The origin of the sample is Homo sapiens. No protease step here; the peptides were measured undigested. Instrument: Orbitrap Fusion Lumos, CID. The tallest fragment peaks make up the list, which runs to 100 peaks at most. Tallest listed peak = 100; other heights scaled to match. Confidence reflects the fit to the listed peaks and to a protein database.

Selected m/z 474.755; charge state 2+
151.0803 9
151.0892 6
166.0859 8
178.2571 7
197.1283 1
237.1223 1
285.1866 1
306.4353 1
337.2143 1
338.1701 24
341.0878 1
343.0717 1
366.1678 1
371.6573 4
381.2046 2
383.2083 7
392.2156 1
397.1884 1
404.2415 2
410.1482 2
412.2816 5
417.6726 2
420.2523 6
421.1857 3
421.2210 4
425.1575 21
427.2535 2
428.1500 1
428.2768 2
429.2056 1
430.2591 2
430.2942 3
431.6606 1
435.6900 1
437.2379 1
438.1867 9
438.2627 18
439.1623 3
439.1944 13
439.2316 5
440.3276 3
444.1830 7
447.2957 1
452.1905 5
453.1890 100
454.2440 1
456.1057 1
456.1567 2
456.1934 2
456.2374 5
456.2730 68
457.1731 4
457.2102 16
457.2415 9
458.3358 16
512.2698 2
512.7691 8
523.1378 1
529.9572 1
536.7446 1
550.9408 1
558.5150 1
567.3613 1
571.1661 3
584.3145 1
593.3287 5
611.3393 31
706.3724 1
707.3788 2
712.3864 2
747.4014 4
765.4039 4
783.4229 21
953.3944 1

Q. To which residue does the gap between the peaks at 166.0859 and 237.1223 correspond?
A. The separation is 71.0364, consistent with alanine (A) at residue mass 71.0371.

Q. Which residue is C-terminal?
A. F (phenylalanine).

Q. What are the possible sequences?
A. EIPATVTAF
Conf.: confident, 99%

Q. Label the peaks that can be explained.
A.
  166.0859 y1
  237.1223 y2
  338.1701 y3
  437.2379 y4
  512.2698 b5
  593.3287 b6-H2O
  611.3393 b6
  706.3724 y7
  712.3864 b7
  783.4229 b8

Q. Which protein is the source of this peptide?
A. Beta-adducin (ADD2, P35612), residues 399 to 407 (other genes whose proteins hold it: 1).